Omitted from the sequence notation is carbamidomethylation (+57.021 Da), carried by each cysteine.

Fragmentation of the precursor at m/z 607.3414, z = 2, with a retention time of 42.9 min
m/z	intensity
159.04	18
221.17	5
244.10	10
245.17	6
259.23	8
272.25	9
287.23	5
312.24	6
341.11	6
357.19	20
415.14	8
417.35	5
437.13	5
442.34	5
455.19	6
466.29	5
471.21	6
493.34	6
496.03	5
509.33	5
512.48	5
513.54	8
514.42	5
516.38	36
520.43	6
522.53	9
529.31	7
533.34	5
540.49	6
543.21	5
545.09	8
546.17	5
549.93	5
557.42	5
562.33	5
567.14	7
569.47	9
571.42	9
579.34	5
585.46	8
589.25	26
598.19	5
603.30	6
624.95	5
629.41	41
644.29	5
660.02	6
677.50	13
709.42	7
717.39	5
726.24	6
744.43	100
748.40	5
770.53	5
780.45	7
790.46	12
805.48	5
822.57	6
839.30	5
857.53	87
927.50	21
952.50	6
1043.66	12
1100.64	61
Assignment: IGWLDLPMLR
Probability: 99%
Mods: none
Monoisotopic mass: 1212.6689 Da
Share of listed intensity explained: 53%
Cleavages seen: 6 of 9
Residues the ladder does not order: P7-R10
Peak labels: y6 = 744.43 | y7 = 857.53 | y9 = 1100.64 | y5 = 629.41 | y4 = 516.38 | b3 = 357.19 | imm(W) = 159.04 | y8 = 1043.66 | y8++ = 522.53 | y8-H2O++ = 513.54 | b5 = 585.46 | a4 = 442.34

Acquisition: The study cultivates the Antarctic nanohaloarchaeon Candidatus Nanohaloarchaeum antarcticus and shows it depends on the haloarchaeal host Halorubrum lacusprofundi. Proteomics of an enrichment co-culture rich in the nanohaloarchaeon assessed its metabolic pathways and the very large SPEARE protein. Protein from one culture was separated by gel electrophoresis into molecular-weight slices, and each slice was analysed. The sample: run type: fraction series; organism: Candidatus Nanohaloarchaeum antarcticus with Halorubrum lacusprofundi (enrichment co-culture); material: cells (whole cell protein extract); extract: SDS-PAGE gel slice, in-gel trypsin digest; fraction: gel slice 95-175 kDa. The enzyme used for digestion was trypsin. The peptides were measured on Orbitrap Fusion Lumos. The fragment scans are low resolution (about ±0.5 m/z).